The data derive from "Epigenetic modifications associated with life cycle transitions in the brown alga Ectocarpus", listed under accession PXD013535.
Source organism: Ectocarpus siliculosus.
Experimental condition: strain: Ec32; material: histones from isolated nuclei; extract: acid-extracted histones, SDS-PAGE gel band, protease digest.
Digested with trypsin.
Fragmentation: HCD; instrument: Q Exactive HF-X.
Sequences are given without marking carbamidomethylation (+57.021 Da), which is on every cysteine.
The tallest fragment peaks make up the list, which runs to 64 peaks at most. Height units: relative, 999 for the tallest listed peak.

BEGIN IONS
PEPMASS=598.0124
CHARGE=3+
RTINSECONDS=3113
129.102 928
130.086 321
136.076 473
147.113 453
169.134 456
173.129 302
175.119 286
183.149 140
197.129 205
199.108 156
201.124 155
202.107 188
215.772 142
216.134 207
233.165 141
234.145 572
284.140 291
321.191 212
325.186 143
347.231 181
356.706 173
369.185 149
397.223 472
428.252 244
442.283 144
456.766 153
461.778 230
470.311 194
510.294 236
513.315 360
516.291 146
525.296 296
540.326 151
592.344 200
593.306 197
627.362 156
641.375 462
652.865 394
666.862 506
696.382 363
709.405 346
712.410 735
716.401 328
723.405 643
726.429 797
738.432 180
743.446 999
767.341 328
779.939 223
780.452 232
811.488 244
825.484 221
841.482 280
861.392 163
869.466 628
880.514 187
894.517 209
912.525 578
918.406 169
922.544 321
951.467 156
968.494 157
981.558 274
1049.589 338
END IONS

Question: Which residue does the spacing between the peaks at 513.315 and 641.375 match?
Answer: Gap 128.060: glutamine (Q), residue mass 128.059.

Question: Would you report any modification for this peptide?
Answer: No reportable modification.

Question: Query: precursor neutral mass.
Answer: Computed: 1791.015 Da. Method: (m/z − 1.00728) × 3.

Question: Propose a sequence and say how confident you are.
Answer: RLTAAQAVTHPWLLSK 0.99

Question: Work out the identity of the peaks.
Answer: 147.113: y1; 234.145: y2; 347.231: y3; 743.446: y6; 880.514: y7; 981.558: y8; 442.283: b4; 513.315: b5; 641.375: b6; 321.191: b6^2; 712.410: b7; 356.706: b7^2; 811.488: b8; 912.525: b9; 456.766: b9^2; 1049.589: b10; 525.296: b10^2; 666.862: b12^2; 723.405: b13^2; 779.939: b14^2; 129.102: y1-H2O; 130.086: y1-NH3; 216.134: y2-H2O; 726.429: y6-NH3; 894.517: b9-H2O; 516.291: b10-H2O^2; 592.344: precursor-NH3^3; 173.129: internal VT-CO; 201.124: internal VT; 284.140: internal PW; 397.223: internal PWL

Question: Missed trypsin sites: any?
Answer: The count is 1, after R1.